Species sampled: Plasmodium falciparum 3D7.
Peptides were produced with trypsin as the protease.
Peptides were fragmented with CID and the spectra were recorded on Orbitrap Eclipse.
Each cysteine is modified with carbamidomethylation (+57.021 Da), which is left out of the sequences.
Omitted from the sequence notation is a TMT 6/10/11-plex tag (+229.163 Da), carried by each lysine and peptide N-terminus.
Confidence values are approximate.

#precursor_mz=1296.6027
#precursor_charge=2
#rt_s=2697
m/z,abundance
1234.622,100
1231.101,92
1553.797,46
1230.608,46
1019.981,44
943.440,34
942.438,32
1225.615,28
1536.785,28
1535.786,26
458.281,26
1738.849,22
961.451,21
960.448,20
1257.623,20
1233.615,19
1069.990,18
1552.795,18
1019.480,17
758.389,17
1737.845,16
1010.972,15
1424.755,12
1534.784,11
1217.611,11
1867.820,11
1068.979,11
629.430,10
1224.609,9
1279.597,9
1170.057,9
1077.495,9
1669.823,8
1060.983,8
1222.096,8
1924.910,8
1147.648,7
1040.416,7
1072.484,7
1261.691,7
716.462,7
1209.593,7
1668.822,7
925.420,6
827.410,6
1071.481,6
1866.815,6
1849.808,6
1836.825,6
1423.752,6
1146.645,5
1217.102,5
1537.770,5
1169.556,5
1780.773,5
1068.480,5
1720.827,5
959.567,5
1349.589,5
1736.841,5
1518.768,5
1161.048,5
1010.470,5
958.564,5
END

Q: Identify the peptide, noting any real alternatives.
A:
- IDNGES(ph)DEYNSTNQSPRK (very high, 99%)

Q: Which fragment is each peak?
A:
- 629.430: y3+
- 716.462: y4+
- 958.564: y6+
- 1146.645: y8+
- 1423.752: y10+
- 1552.795: y11+
- 458.281: b2+
- 758.389: b5+
- 1040.416: b7+
- 1534.784: y11-H2O+
- 1736.841: y13-H3PO4+
- 827.410: b6-H3PO4+
- 942.438: b7-H3PO4+
- 1071.481: b8-H3PO4+
- 943.440: b7-H3PO4+ isotope
- 959.567: y6+ isotope
- 1072.484: b8-H3PO4+ isotope
- 1147.648: y8+ isotope

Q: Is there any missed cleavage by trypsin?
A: Yes: after R17 (1 in all).